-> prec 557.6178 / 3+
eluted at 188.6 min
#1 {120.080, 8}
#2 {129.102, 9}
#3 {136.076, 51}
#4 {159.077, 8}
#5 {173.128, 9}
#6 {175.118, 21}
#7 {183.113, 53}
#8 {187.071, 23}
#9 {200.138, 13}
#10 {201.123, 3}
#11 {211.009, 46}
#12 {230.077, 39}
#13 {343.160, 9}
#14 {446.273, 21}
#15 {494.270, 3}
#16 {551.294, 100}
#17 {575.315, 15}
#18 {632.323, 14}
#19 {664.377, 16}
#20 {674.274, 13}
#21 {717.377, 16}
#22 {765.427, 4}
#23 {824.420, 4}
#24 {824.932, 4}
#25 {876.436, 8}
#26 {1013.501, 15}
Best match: DNLYVTEATIGATFR
How sure: very high, 99%
Lower-ranked matches: none in contention
Modifications: none; Monoisotopic mass: 1669.8312 Da; Explained intensity: 60%; Bonds covered: 7 of 14; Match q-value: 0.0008; Protein: Lipoprotein (PP_0753, Q88PU5); Protein positions: 122-136; Neutral mass: 1669.832 Da; Order taken from the database: D1-N2, Y4-A8, A12-F14
Peak identities: 175.12 y1, 494.27 y4, 551.29 y5, 664.38 y6, 765.43 y7, 230.08 b2, 343.16 b3, 173.13 internal-VT-CO, 183.11 internal-VT-H2O, 201.12 internal-VT, 120.08 immonium F, 136.08 immonium Y

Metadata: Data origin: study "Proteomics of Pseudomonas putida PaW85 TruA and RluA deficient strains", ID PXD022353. The sample under study is from Pseudomonas putida KT2440. Experimental condition: strain: PaW85 (KT2440 isogenic); material: whole cells; genotype: rluA deletion; medium: M9 glucose + casamino acids; time: mid-log phase. Digested with trypsin. MS used: LTQ Orbitrap XL.